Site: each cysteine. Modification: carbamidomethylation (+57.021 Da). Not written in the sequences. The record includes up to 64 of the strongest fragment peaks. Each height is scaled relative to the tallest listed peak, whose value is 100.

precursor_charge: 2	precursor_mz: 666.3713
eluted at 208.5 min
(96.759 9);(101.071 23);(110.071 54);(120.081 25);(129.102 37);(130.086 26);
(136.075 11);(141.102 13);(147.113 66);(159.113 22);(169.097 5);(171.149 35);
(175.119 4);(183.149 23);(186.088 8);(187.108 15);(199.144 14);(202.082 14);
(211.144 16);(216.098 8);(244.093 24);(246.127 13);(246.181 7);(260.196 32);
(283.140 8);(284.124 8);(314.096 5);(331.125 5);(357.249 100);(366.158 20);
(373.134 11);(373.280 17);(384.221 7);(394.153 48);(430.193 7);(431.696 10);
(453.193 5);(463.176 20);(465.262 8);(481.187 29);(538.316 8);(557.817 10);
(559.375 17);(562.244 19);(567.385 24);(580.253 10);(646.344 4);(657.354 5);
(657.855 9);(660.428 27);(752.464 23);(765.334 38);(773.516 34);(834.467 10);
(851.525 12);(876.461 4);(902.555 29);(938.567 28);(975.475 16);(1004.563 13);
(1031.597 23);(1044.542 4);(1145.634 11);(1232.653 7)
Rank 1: VSNEELTSVLLK - 0.99
Modified residues: none | Molecular formula: C58H102N14O21 | Calculated mass: 1330.7344 Da | Precursor mass error: -4.8 ppm
Fragment assignments: 147.113 [y1] | 129.102 [y1-H2O] | 773.516 [y7] | 260.196 [y2] | 902.555 [y8] | 660.428 [y6] | 130.086 [y1-NH3] | 1031.597 [y9] | 159.113 [a2] | 559.375 [y5] | 373.280 [y3] | 187.108 [b2] | 1145.634 [y10] | 373.134 [internal NEE] | 657.855 [precursor-NH3++] | 284.124 [b3-NH3] | 283.140 [b3-H2O] | 430.193 [b4] | 331.125 [internal SNE] | 169.097 [b2-H2O]

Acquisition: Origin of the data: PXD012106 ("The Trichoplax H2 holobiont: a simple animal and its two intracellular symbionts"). Species of origin: Trichoplax sp. H2. Sample details: material: whole animals. Cleaved with trypsin. For these measurements the instrument was Q Exactive and fragmentation was done by HCD.